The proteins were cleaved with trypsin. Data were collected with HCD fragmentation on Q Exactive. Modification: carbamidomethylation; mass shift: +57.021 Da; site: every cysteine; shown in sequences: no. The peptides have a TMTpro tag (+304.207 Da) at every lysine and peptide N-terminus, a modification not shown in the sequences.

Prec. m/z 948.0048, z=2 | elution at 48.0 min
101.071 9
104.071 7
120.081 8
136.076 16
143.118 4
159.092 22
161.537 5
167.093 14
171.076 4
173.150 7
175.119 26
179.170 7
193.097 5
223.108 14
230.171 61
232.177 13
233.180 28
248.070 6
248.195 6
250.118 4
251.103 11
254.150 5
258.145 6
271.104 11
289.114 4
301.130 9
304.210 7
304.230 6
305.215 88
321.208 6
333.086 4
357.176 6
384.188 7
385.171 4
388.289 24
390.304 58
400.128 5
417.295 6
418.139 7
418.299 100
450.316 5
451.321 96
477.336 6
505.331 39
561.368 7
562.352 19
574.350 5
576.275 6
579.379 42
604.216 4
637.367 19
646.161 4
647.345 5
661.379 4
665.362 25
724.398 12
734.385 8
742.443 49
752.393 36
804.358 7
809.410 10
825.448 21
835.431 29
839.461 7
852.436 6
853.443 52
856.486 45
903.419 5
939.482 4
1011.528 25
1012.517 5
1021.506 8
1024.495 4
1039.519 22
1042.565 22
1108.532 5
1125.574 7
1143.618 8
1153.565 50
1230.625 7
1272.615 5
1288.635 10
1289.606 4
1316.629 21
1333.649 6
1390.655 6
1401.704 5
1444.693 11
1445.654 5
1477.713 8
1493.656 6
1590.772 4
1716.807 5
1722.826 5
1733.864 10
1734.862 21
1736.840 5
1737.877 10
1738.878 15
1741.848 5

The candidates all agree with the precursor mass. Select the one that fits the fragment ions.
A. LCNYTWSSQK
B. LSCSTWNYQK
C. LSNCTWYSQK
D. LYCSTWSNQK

B, peptide LSCSTWNYQK. Matched b and y ions by option: 6 for A, 16 for B, 8 for C and 6 for D.

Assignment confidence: 0.99
Fragment ions:
m/z 101.071: imm(Q)
m/z 136.076: imm(Y)
m/z 159.092: imm(W)
m/z 248.070: internal SC
m/z 301.130: internal WN
m/z 305.215: cleaved tag
m/z 390.304: a1
m/z 418.299: b1
m/z 451.321: y1
m/z 477.336: a2
m/z 505.331: b2
m/z 561.368: y2-H2O
m/z 562.352: y2-NH3
m/z 579.379: y2
m/z 637.367: a3
m/z 647.345: b3-H2O
m/z 665.362: b3
m/z 724.398: a4
m/z 734.385: b4-H2O
m/z 742.443: y3
m/z 752.393: b4
m/z 825.448: a5
m/z 835.431: b5-H2O
m/z 839.461: y4-NH3
m/z 853.443: b5
m/z 856.486: y4
m/z 939.482: prec-NH3²⁺
m/z 1011.528: a6
m/z 1021.506: b6-H2O
m/z 1039.519: b6
m/z 1042.565: y5
m/z 1125.574: a7
m/z 1143.618: y6
m/z 1153.565: b7
m/z 1288.635: a8
m/z 1316.629: b8
m/z 1444.693: b9
m/z 1477.713: y9